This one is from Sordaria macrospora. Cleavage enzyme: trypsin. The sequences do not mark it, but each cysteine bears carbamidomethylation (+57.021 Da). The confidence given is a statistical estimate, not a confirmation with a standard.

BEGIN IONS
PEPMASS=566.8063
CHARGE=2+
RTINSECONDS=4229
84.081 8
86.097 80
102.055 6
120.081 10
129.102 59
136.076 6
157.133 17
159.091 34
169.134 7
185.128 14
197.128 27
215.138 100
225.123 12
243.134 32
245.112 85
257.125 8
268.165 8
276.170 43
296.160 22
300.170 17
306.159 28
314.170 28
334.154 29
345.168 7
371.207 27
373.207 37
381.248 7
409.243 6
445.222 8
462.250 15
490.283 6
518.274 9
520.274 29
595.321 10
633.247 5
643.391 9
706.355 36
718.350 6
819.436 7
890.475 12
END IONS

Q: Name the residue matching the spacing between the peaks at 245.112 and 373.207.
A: The difference is 128.095, which corresponds to lysine (K), residue mass 128.095.

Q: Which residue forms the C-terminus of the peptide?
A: That is glutamate (E).

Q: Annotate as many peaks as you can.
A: 245.11 = y2 +PE, 373.21 = y3 +K, 520.27 = y4 +F, 706.36 = y5 +W, 819.44 = y6 +L, 890.48 = y7 +A, 243.13 = b2 +EI, 314.17 = b3 +A, 345.17 = y5-NH3++, 225.12 = b2-H2O, 296.16 = b3-H2O, 409.24 = b4-H2O, 595.32 = b5-H2O, 102.06 = a1, 215.14 = a2, 157.13 = int. IA-CO, 185.13 = int. IA, 276.17 = int. FK, 300.17 = int. LW, 306.16 = int. WF-CO, 334.15 = int. WF, 371.21 = int. ALW, 462.25 = int. WFK, 518.27 = int. ALWF, 84.08 = Imm-K-NH3, 86.10 = Imm-L/I, 120.08 = Imm-F, 159.09 = Imm-W

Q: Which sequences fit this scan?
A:
- EIALWFKPE: 99%